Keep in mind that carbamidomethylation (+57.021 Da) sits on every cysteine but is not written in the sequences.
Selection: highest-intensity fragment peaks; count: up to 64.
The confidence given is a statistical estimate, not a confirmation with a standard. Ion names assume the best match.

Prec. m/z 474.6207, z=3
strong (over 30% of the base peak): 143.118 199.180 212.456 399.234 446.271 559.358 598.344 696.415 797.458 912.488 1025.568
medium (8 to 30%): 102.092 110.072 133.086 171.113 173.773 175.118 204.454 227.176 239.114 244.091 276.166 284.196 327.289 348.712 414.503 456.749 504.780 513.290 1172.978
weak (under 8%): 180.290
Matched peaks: y1 +R at 175.118, y2 +T at 276.166, y3 +K[Acetyl] at 446.271, y4 +L at 559.358, y5 +H at 696.415, y5 2+ at 348.712, y6 +T at 797.458, y6 2+ at 399.234, y7 +D at 912.488, y7 2+ at 456.749, y8 +L at 1025.568, y8 2+ at 513.290, y10 2+ +GL at 598.344, b2 +IL at 227.176, b3 +G at 284.196, y8-NH3 2+ at 504.780, a2 at 199.180, internal-LG at 171.113, internal-TH at 239.114, H immonium at 110.072, K(ac) immonium at 143.118
Candidate: ILGLLDTHLK[Acetyl]TR
Certainty: high, 99%
Formula: C64H112N18O18; Precursor mass error: +0.1 ppm; Precursor neutral mass: 1420.840 Da; Order taken from the database: none

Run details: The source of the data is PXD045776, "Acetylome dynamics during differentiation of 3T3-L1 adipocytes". The biological source of the sample is Mus musculus. The sample: strain: 3T3-L1; material: differentiating adipocyte cells; extract: acetyl-lysine peptide immunoaffinity enrichment. Digestion: trypsin. The instrument in this experiment was Q Exactive HF.